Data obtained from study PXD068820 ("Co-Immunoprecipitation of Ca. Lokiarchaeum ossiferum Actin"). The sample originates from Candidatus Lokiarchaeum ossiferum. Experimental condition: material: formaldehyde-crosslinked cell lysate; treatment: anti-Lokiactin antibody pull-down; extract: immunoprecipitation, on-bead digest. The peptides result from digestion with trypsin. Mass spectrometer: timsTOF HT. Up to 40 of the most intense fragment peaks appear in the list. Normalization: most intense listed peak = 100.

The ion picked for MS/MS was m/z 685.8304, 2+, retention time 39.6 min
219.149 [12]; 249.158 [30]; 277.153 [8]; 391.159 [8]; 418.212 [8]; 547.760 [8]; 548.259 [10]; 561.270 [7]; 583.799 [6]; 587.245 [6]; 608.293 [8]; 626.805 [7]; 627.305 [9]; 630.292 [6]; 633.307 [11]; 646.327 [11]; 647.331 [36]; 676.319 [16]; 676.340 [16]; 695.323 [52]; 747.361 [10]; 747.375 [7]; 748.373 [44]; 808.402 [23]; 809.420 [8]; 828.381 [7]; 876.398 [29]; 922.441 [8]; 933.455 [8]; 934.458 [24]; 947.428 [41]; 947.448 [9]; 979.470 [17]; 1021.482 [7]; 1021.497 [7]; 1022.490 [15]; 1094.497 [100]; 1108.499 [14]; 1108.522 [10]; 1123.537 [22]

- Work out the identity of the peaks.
  a2 = 249.158; b2 = 277.153; y5 = 633.307; y7 = 876.398; y8 = 947.428; y9 = 1094.497

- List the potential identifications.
  YIFAENEDELK [high]

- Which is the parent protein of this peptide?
  VWFA domain-containing protein (NEF87_002797, A0ABY6HUH9), residues 211 to 221.